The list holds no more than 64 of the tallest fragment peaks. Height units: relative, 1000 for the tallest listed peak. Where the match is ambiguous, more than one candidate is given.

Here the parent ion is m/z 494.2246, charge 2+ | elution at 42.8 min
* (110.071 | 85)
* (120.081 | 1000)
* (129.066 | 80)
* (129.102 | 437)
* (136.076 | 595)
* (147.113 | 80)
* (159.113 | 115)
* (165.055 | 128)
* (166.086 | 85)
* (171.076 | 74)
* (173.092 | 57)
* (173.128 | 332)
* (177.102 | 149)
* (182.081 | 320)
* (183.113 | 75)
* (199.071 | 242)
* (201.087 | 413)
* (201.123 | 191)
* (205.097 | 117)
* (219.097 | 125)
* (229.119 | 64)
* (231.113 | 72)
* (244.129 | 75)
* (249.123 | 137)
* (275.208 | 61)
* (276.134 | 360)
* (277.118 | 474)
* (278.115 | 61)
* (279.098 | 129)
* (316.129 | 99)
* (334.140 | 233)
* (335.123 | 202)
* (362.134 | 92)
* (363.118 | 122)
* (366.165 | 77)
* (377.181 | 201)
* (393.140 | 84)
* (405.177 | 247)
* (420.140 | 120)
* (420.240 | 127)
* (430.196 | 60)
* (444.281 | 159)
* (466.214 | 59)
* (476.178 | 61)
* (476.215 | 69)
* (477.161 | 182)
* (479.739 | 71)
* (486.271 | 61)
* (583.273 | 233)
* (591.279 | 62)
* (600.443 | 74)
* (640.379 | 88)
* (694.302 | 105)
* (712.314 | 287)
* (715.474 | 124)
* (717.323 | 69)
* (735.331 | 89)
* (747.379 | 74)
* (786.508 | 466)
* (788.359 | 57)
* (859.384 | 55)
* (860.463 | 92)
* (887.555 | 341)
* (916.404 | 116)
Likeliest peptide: AGFEDKSAY
Reliability: 0.99
Mods: none; Elemental formula: C44H62N10O16; Mass error: +0.1 ppm; Matched intensity: 39%; Bonds covered: 6 of 8; Source protein: Inosine triphosphate pyrophosphatase (ITPA, Q9BY32); Protein positions: 105-113
Ions assigned: 120.081 imm F | 129.066 b2 | 136.076 imm Y | 182.081 y1 | 276.134 b3 | 316.129 internal GFE-H2O | 334.140 internal GFE | 377.181 a4 | 405.177 b4 | 430.196 y7²⁺ | 583.273 y5 | 694.302 y6-H2O | 712.314 y6 | 717.323 b7-H2O | 735.331 b7 | 788.359 b8-H2O | 859.384 y7 | 916.404 y8
Probably co-isolated: VTADLIVKK (2+), giving 147.113 y1 | 201.123 b2 | 275.208 y2 | 600.443 y5 | 715.474 y6 | 786.508 y7 | 887.555 y8

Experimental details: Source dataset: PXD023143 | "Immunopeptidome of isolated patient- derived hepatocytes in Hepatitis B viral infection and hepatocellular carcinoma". Origin (species): Homo sapiens. Conditions of this sample: extract: HLA-I bound peptides (immunoprecipitation). The peptides were analyzed without enzymatic digestion. Mass spectrometer: Orbitrap Fusion Lumos. Fragmentation method: HCD.